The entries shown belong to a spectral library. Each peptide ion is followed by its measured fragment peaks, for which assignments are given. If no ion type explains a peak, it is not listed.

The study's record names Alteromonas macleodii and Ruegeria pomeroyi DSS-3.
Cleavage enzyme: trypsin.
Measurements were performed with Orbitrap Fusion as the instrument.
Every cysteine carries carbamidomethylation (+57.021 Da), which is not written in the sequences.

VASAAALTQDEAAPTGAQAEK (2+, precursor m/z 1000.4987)
171.113	7.9 <b2>
212.103	9.5 <internal-TQ-H2O>
230.113	18.2 <internal-TQ>
240.134	7.8 <b3-H2O>
258.145	10.6 <b3>
301.151	25.8 <internal-ASAA>
311.170	9.3 <b4-H2O>
327.165	6.9 <internal-APTG>
347.192	10.8 <y3>
382.208	14.0 <b5-H2O>
400.218	12.7 <b5>
414.236	7.8 <internal-ALTQ>
443.260	5.4 <a6>
453.245	15.0 <b6-H2O>
455.226	11.3 <internal-PTGAQ>
458.227	5.7 <y4-NH3>
471.257	18.4 <b6>
475.252	9.4 <y4>
526.258	8.5 <internal-PTGAQA>
584.341	7.3 <b7>
603.308	14.2 <y6>
783.397	7.5 <y8-H2O>
784.391	6.6 <y8-NH3>
801.409	100.0 <y8>
872.447	30.2 <y9>
943.484	14.6 <y10>
1072.525	12.7 <y11>
1187.557	24.4 <y12>
1298.595	11.9 <y13-NH3>
1399.640	6.4 <y14-NH3>
1529.747	12.3 <y15>
1530.740	14.1 <y15 isotope>
1600.785	11.5 <y16>
Conf.: almost certain, 99%

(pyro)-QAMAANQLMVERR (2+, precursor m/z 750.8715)
175.119	80.7 <y1>
314.116	100.0 <b3>
314.192	15.2 <y2-NH3>
331.220	53.4 <y2>
357.159	23.5 <a4>
385.153	86.4 <b4>
443.236	23.2 <y3-NH3>
456.189	36.6 <b5>
542.309	22.2 <y4-NH3>
673.344	36.7 <y5-NH3>
690.366	11.3 <y5>
698.286	29.4 <b7>
742.359	29.7 <precursor-NH3^2+>
786.434	19.4 <y6-NH3>
811.375	29.6 <b8>
914.490	18.4 <y7-NH3>
1028.530	27.2 <y8-NH3>
1099.563	21.4 <y9-NH3>
1326.628	13.3 <b12>
Conf.: almost certain, 99%

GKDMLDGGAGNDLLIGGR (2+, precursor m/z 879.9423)
169.097	7.2 <b2-NH3>
175.119	18.4 <y1>
186.123	28.1 <b2>
219.080	11.2 <internal-DM-CO>
232.140	6.5 <y2>
247.074	18.5 <internal-DM>
283.140	21.7 <b3-H2O>
289.161	50.5 <y3>
301.150	44.7 <b3>
360.157	10.5 <internal-DML>
402.246	25.1 <y4>
432.190	19.8 <b4>
515.330	13.2 <y5>
517.281	13.1 <a5>
545.274	16.4 <b5>
628.414	39.1 <y6>
660.303	13.9 <b6>
845.380	6.5 <b9>
857.485	5.8 <y8>
870.938	6.6 <precursor-H2O^2+>
871.438	10.4 <precursor-NH3^2+>
914.505	35.9 <y9>
985.542	16.0 <y10>
1042.565	22.3 <y11>
1082.552	5.5 <y12-NH3>
1099.586	100.0 <y12>
1197.588	5.7 <y13-NH3>
1214.613	98.4 <y13>
1327.695	43.2 <y14>
1458.739	18.5 <y15>
1573.760	17.9 <y16>
Conf.: almost certain, 99%

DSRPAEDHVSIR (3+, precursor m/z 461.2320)
158.092	7.7 <y1-NH3>
169.097	7.9 <internal-PA>
173.128	8.4 <internal-SI-CO>
175.071	2.9 <a2>
175.119	32.0 <y1>
187.107	100.0 <internal-VS>
201.123	4.5 <internal-SI>
209.140	3.9 <internal-HV-CO>
225.098	5.0 <internal-DH-CO>
237.135	2.9 <internal-HV>
253.093	6.5 <internal-DH>
271.176	4.3 <y2-NH3>
288.203	4.3 <y2>
306.184	16.1 <y5^2+>
358.207	3.4 <y3-NH3>
359.167	9.3 <b3>
363.698	5.8 <y6^2+>
375.234	62.9 <y3>
413.167	4.4 <internal-PAED>
422.889	19.4 <y11^3+>
445.691	3.4 <b8-H2O^2+>
454.695	12.9 <b8^2+>
455.227	6.2 <precursor-H2O^3+>
455.561	9.1 <precursor-NH3^3+>
474.303	54.4 <y4>
512.265	6.8 <y9^2+>
527.257	6.1 <b5>
538.741	2.9 <b10-H2O^2+>
611.362	7.3 <y5>
628.304	4.4 <a6>
656.299	26.2 <b6>
771.325	42.5 <b7>
908.385	4.6 <b8>
Conf.: almost certain, 99%